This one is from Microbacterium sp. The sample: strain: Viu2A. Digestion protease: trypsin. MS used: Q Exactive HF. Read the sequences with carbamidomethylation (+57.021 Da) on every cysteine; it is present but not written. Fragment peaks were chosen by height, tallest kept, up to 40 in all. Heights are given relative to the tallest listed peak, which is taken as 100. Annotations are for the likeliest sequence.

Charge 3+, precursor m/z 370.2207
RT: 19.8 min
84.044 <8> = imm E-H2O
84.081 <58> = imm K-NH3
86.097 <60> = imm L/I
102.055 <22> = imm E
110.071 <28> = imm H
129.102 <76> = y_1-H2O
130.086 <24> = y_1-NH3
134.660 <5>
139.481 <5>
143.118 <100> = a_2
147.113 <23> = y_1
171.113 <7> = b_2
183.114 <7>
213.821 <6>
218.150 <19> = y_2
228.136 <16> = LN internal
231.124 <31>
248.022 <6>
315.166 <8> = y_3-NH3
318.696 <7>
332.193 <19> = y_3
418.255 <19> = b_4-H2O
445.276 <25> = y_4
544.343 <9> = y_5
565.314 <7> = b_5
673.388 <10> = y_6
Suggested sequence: GIKHEVLNAK
How sure: 0.99
Competing matches: none
Elemental formula: C49H85N15O14; Calculated monoisotopic mass: 1107.6400 Da; Mass error: +0.2 ppm; Protein match: Protein translocase subunit SecA (secA, A0AAJ5V9M0); Position in protein: 455-464; Measured neutral mass: 1107.640 Da